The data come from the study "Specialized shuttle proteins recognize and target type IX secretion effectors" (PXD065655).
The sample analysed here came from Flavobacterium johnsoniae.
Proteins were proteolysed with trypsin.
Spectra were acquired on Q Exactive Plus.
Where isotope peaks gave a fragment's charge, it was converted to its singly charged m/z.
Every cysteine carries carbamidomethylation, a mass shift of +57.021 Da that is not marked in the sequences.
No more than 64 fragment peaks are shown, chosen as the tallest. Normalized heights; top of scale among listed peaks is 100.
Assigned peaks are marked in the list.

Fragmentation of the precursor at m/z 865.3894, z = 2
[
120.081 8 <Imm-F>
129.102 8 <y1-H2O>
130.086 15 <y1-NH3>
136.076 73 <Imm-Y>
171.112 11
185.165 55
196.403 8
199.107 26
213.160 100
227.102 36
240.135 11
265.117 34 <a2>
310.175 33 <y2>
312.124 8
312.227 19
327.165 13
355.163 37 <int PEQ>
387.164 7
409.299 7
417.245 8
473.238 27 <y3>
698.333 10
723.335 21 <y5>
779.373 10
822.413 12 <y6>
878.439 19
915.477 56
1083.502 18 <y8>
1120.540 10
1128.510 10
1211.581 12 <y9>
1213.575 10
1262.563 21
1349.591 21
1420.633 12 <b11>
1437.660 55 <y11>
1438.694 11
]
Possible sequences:
1. YEPEQNFVSYYYK (prob. 0.99)
Modifications: none
Error: -1.7 ppm
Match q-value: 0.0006
Observed mass: 1728.764 Da